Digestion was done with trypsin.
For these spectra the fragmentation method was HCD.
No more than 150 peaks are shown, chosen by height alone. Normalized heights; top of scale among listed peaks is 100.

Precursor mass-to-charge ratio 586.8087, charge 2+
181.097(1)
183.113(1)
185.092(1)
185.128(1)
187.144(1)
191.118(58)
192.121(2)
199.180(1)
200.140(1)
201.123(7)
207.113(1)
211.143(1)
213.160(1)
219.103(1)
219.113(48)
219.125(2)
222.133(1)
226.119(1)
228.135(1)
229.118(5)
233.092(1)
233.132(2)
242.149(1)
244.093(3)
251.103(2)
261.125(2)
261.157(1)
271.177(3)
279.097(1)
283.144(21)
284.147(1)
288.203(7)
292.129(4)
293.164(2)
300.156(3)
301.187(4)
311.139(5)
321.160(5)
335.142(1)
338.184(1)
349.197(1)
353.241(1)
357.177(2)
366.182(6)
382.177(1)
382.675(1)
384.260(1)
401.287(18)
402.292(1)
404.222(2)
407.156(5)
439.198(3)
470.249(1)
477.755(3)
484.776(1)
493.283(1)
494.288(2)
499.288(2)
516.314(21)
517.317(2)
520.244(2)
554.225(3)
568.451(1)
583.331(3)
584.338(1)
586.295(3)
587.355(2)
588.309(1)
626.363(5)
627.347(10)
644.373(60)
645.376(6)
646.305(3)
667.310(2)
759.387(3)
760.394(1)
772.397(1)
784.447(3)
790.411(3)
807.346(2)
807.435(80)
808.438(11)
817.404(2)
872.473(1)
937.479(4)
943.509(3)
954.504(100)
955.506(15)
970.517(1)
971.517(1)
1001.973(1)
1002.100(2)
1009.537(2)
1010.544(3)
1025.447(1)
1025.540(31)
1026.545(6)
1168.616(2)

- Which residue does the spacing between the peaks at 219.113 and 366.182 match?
  Taking the difference yields 147.069, in agreement with phenylalanine (F), residue mass 147.068.

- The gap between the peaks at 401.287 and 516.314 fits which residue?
  gap=115.027; residue=aspartate (D); residue mass=115.027

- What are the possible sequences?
  1. FAFYQDILR (high, 99%)

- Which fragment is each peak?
  a2 = 191.118, a2 13C = 192.121, int. DI-CO = 201.123, b2 = 219.113, int. DI = 229.118, int. QD = 244.093, y2-NH3 = 271.177, int. FY-CO = 283.144, int. FY-CO 13C = 284.147, y2 = 288.203, int. YQ = 292.129, int. FY = 311.139, a3 = 338.184, int. QDI = 357.177, b3 = 366.182, int. AFY = 382.177, y3-NH3 = 384.260, y3 = 401.287, y3 13C = 402.292, y6²⁺ = 404.222, int. YQD = 407.156, int. FYQ = 439.198, y7²⁺ = 477.755, y4-NH3 = 499.288, y4 = 516.314, y4 13C = 517.317, int. YQDI = 520.244, int. FYQD = 554.225, y5-H2O = 626.363, y5-NH3 = 627.347, y5 = 644.373, y5 13C = 645.376, y6-NH3 = 790.411, y6 = 807.435, y6 13C = 808.438, y7-NH3 = 937.479, y7 = 954.504, y7 13C = 955.506, y8 = 1025.540, y8 13C = 1026.545

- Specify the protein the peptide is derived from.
  Thioesterase domain-containing protein (CT2140, Q8KAL6), residues 92 to 100.

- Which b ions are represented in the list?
  b2 and b3.

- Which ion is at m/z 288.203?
  The ion at m/z 288.203 is y2, corresponding to the last 2 residues (LR), charge 1+.